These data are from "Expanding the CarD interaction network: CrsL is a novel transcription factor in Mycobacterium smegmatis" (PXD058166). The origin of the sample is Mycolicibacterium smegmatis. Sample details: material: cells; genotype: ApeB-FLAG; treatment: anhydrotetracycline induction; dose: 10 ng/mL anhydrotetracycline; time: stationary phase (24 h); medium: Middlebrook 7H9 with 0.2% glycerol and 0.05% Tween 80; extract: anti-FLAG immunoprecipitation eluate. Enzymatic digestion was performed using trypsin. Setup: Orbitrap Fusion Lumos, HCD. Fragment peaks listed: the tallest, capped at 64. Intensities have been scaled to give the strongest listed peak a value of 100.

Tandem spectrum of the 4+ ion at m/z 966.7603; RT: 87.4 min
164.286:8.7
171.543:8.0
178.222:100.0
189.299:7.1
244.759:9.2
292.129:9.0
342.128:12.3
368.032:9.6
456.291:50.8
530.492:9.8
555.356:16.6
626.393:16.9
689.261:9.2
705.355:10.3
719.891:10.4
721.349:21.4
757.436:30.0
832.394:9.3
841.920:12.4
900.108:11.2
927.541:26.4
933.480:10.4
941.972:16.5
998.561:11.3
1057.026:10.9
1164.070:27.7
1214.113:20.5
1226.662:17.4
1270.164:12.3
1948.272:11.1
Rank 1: KLDLQDLASVHEFADTVETVDVLVNNAGIMAVPLAR 90%
Mods: none
Theoretical neutral mass: 3863.0139 Da
Share of listed intensity explained: 42%
Cleavages seen: 10 of 35
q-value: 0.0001
Protein: Retinol dehydrogenase 13 (MSMEG_5430, A0R3D1)
Residues: 67-102
Observed mass: 3863.012 Da
Residues the ladder does not order: K1-D15, T16-V17, E18-T19, V20-D21, V22-V24, N25-A27, G28-I29, P33-R36
Fragment matches: y4 at 456.291; y5 at 555.356; y6 at 626.393; y7 at 757.436; b15^2 at 841.920; y9 at 927.541; b17^2 at 941.972; b19^2 at 1057.026; b21^2 at 1164.070; y12 at 1226.662